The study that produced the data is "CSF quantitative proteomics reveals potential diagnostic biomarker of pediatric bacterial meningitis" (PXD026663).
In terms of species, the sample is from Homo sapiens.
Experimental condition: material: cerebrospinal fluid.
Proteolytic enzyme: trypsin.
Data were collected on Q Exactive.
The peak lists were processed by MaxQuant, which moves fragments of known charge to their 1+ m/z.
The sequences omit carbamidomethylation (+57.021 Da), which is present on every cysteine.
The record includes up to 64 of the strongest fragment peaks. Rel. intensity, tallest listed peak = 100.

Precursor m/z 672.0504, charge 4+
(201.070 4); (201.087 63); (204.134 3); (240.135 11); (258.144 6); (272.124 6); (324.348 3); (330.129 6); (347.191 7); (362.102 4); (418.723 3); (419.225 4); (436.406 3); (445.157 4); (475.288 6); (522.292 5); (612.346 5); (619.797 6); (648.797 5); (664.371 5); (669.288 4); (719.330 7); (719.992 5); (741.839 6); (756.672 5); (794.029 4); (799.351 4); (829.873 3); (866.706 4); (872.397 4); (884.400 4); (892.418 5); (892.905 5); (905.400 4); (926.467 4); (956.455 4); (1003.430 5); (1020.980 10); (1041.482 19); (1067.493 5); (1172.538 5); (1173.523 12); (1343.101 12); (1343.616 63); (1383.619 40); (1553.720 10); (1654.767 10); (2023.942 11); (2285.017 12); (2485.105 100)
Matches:
1) AEAEEN(deam)EKETAVSTEDDSHHKAEK [leaning]
2) AEAEENEKETAVSTEDDSHHKAEK as its M+1 isotope [doubtful]
A deamidated peptide is hard to tell from a heavier isotope of the unmodified one.
What each peak is for the first candidate:
y_22 2485.105
b_2 201.087
y_12 1383.619
y_20 2285.017
y_18++ 1020.980
y_14 1553.720
y_15 1654.767
y_3 347.191
y_19+++ 719.330
y_2-H2O 258.144
internal-EAE 330.129
y_4 475.288
b_3 272.124
y_13++ 741.839
y_5 612.346
y_11++ 648.797
y_17++ 956.455
internal-AEEN(deam) 445.157
y_7++ 418.723